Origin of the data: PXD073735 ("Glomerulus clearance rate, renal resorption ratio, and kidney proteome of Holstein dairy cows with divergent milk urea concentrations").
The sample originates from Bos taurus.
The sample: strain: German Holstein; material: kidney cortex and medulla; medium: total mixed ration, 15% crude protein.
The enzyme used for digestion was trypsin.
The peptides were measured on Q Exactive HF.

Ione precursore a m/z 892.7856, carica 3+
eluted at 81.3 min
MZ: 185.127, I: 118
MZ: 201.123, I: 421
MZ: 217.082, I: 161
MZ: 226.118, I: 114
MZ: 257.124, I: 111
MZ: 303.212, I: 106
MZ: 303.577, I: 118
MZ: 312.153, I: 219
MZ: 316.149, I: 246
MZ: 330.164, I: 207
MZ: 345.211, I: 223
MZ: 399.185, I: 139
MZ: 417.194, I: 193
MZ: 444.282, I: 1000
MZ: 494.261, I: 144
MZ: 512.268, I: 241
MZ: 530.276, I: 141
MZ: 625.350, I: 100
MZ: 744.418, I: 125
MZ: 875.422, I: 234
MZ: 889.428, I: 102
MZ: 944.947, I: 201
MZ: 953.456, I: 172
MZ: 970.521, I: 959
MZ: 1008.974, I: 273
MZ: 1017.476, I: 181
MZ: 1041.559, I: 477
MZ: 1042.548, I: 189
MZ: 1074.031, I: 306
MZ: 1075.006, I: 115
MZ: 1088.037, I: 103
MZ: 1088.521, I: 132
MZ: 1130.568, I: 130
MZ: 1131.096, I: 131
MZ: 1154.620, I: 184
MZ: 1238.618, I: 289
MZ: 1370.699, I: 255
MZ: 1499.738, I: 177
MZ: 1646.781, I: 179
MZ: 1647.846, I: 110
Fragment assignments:
mz,ion
444.282,y4
744.418,y7 +GKD
970.521,y9 +PE
1041.559,y10 +A
1154.620,y11 +I
1370.699,y13 +SE
1499.738,y14 +E
1646.781,y15 +F
889.428,y16^2 +M
953.456,y17^2 +Q
1017.476,y18^2 +Q
1074.031,y19^2 +L
1130.568,y20^2 +L
1238.618,y22^2 +DT
201.123,b2 +TV
316.149,b3 +D
417.194,b4 +T
530.276,b5 +L
944.947,y17-NH3^2
1008.974,y18-NH3^2
399.185,b4-H2O
512.268,b5-H2O
625.350,b6-H2O
185.127,IA internal
257.124,QQ internal
312.153,DTL-H2O internal
330.164,DTL internal
Proposed peptide: TVDTLLQQMFESEIAPEGKDPSLK
Match probability: 99%
Theoretical neutral mass: 2675.3364 Da; Matched intensity: 79%; Backbone bonds with an ion: 15 of 23; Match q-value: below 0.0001; Neutral mass: 2675.335 Da